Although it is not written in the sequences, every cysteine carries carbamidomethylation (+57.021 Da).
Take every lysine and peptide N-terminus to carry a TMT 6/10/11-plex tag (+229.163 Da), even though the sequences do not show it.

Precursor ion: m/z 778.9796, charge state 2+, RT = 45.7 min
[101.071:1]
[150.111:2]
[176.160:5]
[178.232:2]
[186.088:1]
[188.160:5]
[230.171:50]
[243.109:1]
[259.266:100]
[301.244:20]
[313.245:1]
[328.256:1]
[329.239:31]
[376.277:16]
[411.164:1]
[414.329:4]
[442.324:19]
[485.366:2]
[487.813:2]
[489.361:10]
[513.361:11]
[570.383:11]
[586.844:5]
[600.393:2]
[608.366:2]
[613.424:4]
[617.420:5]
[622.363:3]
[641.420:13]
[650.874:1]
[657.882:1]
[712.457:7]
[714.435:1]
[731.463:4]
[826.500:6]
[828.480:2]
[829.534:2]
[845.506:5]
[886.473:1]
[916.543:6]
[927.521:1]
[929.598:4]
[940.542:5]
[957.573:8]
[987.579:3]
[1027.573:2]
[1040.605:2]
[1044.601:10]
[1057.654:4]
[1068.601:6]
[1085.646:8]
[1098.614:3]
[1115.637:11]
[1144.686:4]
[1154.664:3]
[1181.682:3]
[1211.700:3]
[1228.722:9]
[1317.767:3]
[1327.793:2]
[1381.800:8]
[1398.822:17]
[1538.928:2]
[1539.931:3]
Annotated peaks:
- y1, 376.277
- y2, 489.361
- y3, 617.420
- y4, 731.463
- y5, 845.506
- y6, 916.543
- y7, 987.579
- y8, 1044.601
- y9, 1115.637
- y10, 1228.722
- b1, 329.239
- b2, 442.324
- b3, 513.361
- b4, 570.383
- b5, 641.420
- b6, 712.457
- b7, 826.500
- b8, 940.542
- b9, 1068.601
- b10, 1181.682
- y3-NH3, 600.393
- y4-NH3, 714.435
- y5-NH3, 828.480
- y8-NH3, 1027.573
- y9-NH3, 1098.614
- y10-NH3, 1211.700
- a1, 301.244
- a2, 414.329
- a3, 485.366
- a5, 613.424
- a9, 1040.605
- AN internal, 186.088
- NQ internal, 243.109
- immonium Q, 101.071
- cleaved tag, 230.171
Proposed peptides:
#1 VIAGAANNQLK 99%
Modified residues: only the fixed ones
Formula: C63[13C]8H123N17[15N]2O19
Calculated mass: 1555.9452 Da
Matched intensity: 59%

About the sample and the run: The sample originates from Bacillus subtilis PY79. Digestion was done with trypsin. The instrument in this experiment was Orbitrap Fusion.